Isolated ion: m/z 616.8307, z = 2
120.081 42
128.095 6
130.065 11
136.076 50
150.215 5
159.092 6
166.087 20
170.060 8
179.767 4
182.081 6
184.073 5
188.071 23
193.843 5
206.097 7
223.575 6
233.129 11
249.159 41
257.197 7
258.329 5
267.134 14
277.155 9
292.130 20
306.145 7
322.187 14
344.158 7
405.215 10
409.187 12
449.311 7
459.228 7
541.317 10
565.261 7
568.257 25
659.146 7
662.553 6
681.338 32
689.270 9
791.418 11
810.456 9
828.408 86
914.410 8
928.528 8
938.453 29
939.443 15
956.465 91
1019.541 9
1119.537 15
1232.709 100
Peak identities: y1 +F (166.087), y2 +R (322.187), y4 +MD (568.257), y5 +I (681.338), y6 +F (828.408), b2 +IY (277.155), a2 (249.159), imm F (120.081), imm Y (136.076)
Rank 1: IYKFIMDRF
Probability correct: 99%
Other candidates: none
Modified residues: none | Formula: C60H89N13O13S | Precursor mass error: +3.6 ppm | Bonds covered: 6 of 8 | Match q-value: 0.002 | Protein: Forkhead box protein B1 (FOXB1, Q99853) | Order not shown by the fragments: I1-Y2, M6-D7

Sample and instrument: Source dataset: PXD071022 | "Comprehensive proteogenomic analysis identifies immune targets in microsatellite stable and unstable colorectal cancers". The sample is from Homo sapiens. The sample: material: primary tumor tissue (colon); clinical group: colorectal adenocarcinoma; extract: HLA class I peptides (W6/32 immunoprecipitation). Prep note: protease digestion skipped. Mass spectrometer: Orbitrap Ascend.